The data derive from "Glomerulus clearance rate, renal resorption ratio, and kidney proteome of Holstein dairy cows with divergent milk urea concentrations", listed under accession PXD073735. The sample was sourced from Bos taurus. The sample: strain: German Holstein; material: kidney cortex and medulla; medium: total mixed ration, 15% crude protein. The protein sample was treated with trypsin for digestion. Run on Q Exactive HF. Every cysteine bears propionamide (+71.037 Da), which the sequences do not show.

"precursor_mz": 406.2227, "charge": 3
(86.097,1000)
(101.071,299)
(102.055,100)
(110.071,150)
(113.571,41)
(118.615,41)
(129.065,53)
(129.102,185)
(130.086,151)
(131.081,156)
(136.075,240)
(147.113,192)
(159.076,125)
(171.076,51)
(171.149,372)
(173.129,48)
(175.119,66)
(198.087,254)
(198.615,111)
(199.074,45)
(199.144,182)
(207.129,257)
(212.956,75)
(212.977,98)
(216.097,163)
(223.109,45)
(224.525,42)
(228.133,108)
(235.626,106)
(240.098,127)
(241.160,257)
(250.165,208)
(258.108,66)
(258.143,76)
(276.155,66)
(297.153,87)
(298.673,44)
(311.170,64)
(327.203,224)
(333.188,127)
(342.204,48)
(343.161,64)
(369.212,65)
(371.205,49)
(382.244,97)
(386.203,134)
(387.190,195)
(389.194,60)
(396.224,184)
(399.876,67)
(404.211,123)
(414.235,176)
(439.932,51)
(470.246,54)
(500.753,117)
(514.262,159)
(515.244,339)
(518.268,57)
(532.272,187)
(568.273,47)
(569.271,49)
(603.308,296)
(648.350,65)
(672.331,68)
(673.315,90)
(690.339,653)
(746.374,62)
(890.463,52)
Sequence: VVQSISAQQEK
Est. probability: 0.99
Mods: none | Precursor error: +0.3 ppm | Share of listed intensity explained: 68% | Backbone bonds with an ion: 9 of 10 | Source protein: ATP synthase peripheral stalk subunit b, mitochondrial (ATP5PB, P13619) | Location: 223-233 | Observed mass: 1215.646 Da | Stretches of unproven order: none
Matched peaks: 147.113 is y1 | 276.155 is y2 | 404.211 is y3 | 532.272 is y4 | 603.308 is y5 | 690.339 is y6 | 890.463 is y8 | 199.144 is b2 | 327.203 is b3 | 414.235 is b4 | 129.102 is y1-H2O | 130.086 is y1-NH3 | 258.143 is y2-H2O | 386.203 is y3-H2O | 387.190 is y3-NH3 | 514.262 is y4-H2O | 515.244 is y4-NH3 | 672.331 is y6-H2O | 673.315 is y6-NH3 | 500.753 is y9-H2O²⁺ | 396.224 is b4-H2O | 171.149 is a2 | 131.081 is internal-SA-CO | 159.076 is internal-SA | 198.087 is internal-QS-H2O | 216.097 is internal-QS | 228.133 is internal-VQ | 240.098 is internal-QE-H2O | 258.108 is internal-QE | 86.097 is L/I immonium | 101.071 is Q immonium | 102.055 is E immonium
Apparently also in the isolation window: VRDFVEHSAR (3+, m/z 405.88): 175.119 is y1 | 333.188 is y3 | 371.205 is b3 | 470.246 is y4 | 518.268 is b4